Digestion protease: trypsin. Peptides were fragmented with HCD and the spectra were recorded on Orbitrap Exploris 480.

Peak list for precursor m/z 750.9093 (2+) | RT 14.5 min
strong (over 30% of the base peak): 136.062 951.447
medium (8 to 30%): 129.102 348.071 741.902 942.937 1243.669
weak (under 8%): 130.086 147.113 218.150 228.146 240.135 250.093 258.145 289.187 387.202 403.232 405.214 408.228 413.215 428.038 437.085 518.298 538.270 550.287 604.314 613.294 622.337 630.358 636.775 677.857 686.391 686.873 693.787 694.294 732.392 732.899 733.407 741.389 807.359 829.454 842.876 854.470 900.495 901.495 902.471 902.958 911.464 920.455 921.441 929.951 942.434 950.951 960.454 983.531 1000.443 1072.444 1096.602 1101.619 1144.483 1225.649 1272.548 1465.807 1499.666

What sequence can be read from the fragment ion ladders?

The 2+ precursor at m/z 750.9093 corresponds to a neutral mass of 1499.804 Da.

Start at 19.018 (water plus a proton) and follow the y series from the C-terminus:
y1 147.113: +128.095 = K
y3 413.215: +266.102 = a gap (could be E + H, in either order)
y5 613.294: +200.079 = a gap (could be A + E, or C + P, in either order)
y6 741.389: +128.095 = K
y7 854.470: +113.081 = L/I
y9 1096.602: +242.132 = a gap (could be E + L/I, or K + N, in either order)
y10 1243.669: +147.067 = F
The whole peptide (MH+) lies 257.14 above the last y ion, matching a gap (could be E + K, or R + T, in either order)

b series, read from the N-terminus, beginning at a proton (1.007):
b2 258.145: +257.138 = a gap (could be E + K, or R + T, in either order)
b3 405.214: +147.069 = F
b4 518.298: +113.084 = L/I
b? 1225.649: +707.351 = a gap, left open
Step from the final b ion to the whole peptide (MH+ - H2O): 257.15 = a gap (could be E + K, or R + T, in either order)

Given the precursor mass, the b ion at 518.298 and the y ion at 854.470 break bonds that are 129.05 apart: E
Given the precursor mass, the b ion at 1225.649 and the y ion at 413.215 break bonds that are 137.05 apart: H
Given the precursor mass, the b ion at 1225.649 and the y ion at 147.113 break bonds that are 129.06 apart: E

What the steps support is <257.138>FLELK<200.079>HEK; they leave the rest open. L stands for leucine or isoleucine, which have the same mass.

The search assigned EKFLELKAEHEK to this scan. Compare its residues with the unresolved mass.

- EK: calculated 257.138, observed 257.138
- AE: calculated 200.080, observed 200.079
Calculated mass 1499.798 Da; observed 1499.804 Da.

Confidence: 99%
Matched peaks: {"129.102": "y1-H2O", "130.086": "y1-NH3", "147.113": "y1", "240.135": "b2-H2O", "258.145": "b2", "387.202": "b3-H2O", "405.214": "b3", "413.215": "y3", "518.298": "b4", "613.294": "y5", "622.337": "y10^2", "677.857": "b11^2", "686.391": "y11^2", "741.389": "y6", "741.902": "precursor-H2O^2", "854.470": "y7", "1096.602": "y9", "1225.649": "b10", "1243.669": "y10"}